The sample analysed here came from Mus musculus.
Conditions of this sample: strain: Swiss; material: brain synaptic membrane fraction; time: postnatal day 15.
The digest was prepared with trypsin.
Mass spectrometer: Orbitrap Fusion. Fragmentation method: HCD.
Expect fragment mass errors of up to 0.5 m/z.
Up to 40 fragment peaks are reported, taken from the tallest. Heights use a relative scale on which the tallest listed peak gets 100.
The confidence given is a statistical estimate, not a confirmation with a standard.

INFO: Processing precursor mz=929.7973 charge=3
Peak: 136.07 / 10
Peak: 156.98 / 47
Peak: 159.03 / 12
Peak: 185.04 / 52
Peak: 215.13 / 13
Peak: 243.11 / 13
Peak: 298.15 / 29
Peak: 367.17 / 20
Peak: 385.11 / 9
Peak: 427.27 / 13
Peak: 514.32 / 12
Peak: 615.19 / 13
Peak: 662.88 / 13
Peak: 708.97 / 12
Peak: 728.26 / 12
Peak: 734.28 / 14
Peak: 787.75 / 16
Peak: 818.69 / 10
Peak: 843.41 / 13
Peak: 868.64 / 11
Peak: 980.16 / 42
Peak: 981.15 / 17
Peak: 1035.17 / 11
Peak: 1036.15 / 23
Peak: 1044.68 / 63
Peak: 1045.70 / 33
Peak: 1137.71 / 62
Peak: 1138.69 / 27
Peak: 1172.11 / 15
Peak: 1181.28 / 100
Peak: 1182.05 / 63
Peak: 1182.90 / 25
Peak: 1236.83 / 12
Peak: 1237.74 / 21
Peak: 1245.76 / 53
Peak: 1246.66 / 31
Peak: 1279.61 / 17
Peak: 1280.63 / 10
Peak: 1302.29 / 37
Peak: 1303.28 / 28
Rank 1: ALLESWEVSQDLHHWIDLTFGYK (99%)
Mods: none
Precursor error: -0.1 ppm
Cleavages seen: 11 of 22
Protein match: WD repeat-containing protein 81 (Wdr81, Q5ND34)
Location: 528-550
Organism: Mus musculus
Neutral mass: 2786.370 Da
Order not shown by the fragments: A1-L2, S5-W6, V8-L12, H14-I16, T19-F20, G21-K23
Interpreted peaks:
367.17,y3+
615.19,y5+
728.26,y6+
843.41,y7+
1279.61,y10+
708.97,y11++
980.16,y16++
1044.68,y17++
1181.28,y19++
787.75,y19+++
1245.76,y20++
1302.29,y21++
868.64,y21+++
185.04,b2+
298.15,b3+
427.27,b4+
1172.11,y19-H2O++
156.98,a2+
514.32,y4+ or b5+
1137.71,y18++ or b19++
136.07,immonium Y
159.03,immonium W
1280.63,y10+ iso1